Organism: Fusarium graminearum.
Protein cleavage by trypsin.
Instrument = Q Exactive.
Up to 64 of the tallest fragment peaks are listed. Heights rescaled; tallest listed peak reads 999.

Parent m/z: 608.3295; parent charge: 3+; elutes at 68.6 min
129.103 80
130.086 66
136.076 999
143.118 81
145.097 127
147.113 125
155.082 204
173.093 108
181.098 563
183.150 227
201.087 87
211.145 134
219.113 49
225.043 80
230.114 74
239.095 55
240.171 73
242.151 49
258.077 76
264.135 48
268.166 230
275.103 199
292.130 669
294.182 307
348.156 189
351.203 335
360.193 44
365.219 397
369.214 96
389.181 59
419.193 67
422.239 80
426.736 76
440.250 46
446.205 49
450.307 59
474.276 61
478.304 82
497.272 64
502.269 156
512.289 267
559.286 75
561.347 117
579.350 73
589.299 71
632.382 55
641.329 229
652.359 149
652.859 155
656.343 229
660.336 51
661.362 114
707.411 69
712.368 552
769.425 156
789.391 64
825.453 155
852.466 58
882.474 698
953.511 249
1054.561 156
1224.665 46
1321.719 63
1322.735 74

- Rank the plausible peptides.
  YQPLPGLTAGLAEFAFK
Certainty: almost certain

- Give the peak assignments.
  {"147.113": "y1 +K", "294.182": "y2 +F", "365.219": "y3 +A", "512.289": "y4 +F", "641.329": "y5 +E", "712.368": "y6 +A", "825.453": "y7 +L", "882.474": "y8 +G", "953.511": "y9 +A", "1054.561": "y10 +T", "1224.665": "y12 +GL", "1321.719": "y13 +P", "661.362": "y13++", "292.130": "b2 +YQ", "389.181": "b3 +P", "502.269": "b4 +L", "656.343": "b6 +PG", "769.425": "b7 +L", "129.103": "y1-H2O", "130.086": "y1-NH3", "652.359": "y13-H2O++", "275.103": "b2-NH3", "852.466": "b8-H2O", "264.135": "a2", "145.097": "int(TA-CO)", "155.082": "int(PG)", "173.093": "int(TA)", "183.150": "int(PL-CO)", "201.087": "int(AE)", "211.145": "int(PL)", "219.113": "int(FA)", "230.114": "int(TAG)", "242.151": "int(AGL)", "268.166": "int(LPG)", "348.156": "int(AEF)", "369.214": "int(PGLT)", "419.193": "int(AEFA)", "440.250": "int(PGLTA)", "478.304": "int(PLPGL)", "497.272": "int(PGLTAG)", "579.350": "int(PLPGLT)", "136.076": "Y immonium", "652.859": "y13-H2O++ isotope"}

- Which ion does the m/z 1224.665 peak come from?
  The peak at m/z 1224.665 is y12: the last 12 residues (GLTAGLAEFAFK), charge 1+.